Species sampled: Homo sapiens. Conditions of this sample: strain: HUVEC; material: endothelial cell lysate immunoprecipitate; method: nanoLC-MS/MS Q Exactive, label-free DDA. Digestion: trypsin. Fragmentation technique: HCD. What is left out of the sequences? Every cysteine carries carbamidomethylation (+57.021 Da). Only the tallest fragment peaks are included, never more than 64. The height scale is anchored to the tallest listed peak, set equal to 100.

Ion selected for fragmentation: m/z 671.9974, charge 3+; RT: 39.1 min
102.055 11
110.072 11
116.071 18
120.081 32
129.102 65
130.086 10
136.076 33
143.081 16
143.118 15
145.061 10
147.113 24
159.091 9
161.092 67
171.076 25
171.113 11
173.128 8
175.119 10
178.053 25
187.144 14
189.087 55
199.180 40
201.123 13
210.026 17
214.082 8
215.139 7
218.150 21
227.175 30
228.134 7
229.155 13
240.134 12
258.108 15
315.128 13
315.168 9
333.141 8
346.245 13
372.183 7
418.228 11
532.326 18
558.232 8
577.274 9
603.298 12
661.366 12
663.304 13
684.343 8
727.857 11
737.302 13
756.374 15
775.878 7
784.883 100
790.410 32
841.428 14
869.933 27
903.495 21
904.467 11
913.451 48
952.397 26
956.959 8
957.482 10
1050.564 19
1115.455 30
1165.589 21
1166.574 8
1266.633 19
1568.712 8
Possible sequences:
- TSSGLGGSTTDFLEEWKAK [99%]
Chemical formula: C88H136N22O32
Bonds covered: 18 of 18
Source protein: PRKC apoptosis WT1 regulator protein (PAWR, Q96IZ0)
Residues the ladder does not order: none
Annotated peaks:
102.055 11 imm E
110.072 11 unassigned
116.071 18 unassigned
120.081 32 imm F
129.102 65 y(1)-H2O
130.086 10 y(1)-NH3
136.076 33 unassigned
143.081 16 unassigned
143.118 15 internal GL-CO
145.061 10 internal SG
147.113 24 y(1)
159.091 9 imm W
161.092 67 a(2)
171.076 25 b(2)-H2O
171.113 11 internal GL
173.128 8 unassigned
175.119 10 unassigned
178.053 25 unassigned
187.144 14 unassigned
189.087 55 b(2)
199.180 40 unassigned
201.123 13 y(2)-NH3
210.026 17 unassigned
214.082 8 unassigned
215.139 7 unassigned
218.150 21 y(2)
227.175 30 unassigned
228.134 7 internal GLG
229.155 13 unassigned
240.134 12 unassigned
258.108 15 b(3)-H2O
315.128 13 b(4)-H2O
315.168 9 internal SGLG
333.141 8 b(4)
346.245 13 y(3)
372.183 7 unassigned
418.228 11 unassigned
532.326 18 y(4)
558.232 8 unassigned
577.274 9 unassigned
603.298 12 unassigned
661.366 12 y(5)
663.304 13 unassigned
684.343 8 y(11)(2+)
727.857 11 y(12)(2+)
737.302 13 unassigned
756.374 15 y(13)(2+)
775.878 7 y(14)-H2O(2+)
784.883 100 y(14)(2+)
790.410 32 y(6)
841.428 14 y(15)(2+)
869.933 27 y(16)(2+)
903.495 21 y(7)
904.467 11 unassigned
913.451 48 y(17)(2+)
952.397 26 unassigned
956.959 8 y(18)(2+)
957.482 10 unassigned
1050.564 19 y(8)
1115.455 30 unassigned
1165.589 21 y(9)
1166.574 8 unassigned
1266.633 19 y(10)
1568.712 8 unassigned